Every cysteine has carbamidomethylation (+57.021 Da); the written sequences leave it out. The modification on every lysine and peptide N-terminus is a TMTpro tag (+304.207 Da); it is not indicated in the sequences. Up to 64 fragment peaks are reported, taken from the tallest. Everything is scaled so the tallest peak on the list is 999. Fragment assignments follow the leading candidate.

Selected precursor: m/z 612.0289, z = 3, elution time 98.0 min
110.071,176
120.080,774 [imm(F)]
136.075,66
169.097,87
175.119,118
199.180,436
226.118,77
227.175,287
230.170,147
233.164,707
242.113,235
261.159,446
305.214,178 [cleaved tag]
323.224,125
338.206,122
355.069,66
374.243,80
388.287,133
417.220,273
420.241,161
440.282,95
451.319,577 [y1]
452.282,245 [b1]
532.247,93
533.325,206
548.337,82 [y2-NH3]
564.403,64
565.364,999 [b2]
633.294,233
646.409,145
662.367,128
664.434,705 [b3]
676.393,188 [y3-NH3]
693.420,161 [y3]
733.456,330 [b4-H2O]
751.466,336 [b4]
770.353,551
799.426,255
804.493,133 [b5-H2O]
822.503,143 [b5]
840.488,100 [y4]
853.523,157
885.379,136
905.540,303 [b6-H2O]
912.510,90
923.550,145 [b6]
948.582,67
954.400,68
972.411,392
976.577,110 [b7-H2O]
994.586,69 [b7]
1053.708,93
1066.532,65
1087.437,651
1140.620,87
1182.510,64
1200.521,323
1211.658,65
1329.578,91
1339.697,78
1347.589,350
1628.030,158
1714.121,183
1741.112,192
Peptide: FIVSATAFQNK
Conf.: high
Alternative assignments: none
Formula: C73[13C]14H138N16[15N]4O22 | Theoretical neutral mass: 1833.0646 Da | Matched intensity: 39% | Backbone bonds with an ion: 9 of 10 | Organism: Mus musculus | Measured neutral mass: 1833.065 Da

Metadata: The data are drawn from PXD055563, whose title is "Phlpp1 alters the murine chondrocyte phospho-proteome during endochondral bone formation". Source organism: Mus musculus. Sample details: material: chondrocytes; extract: total protein (unenriched); fraction: 01. Peptides were generated by digestion with trypsin. Instrument of acquisition: Orbitrap Fusion Lumos.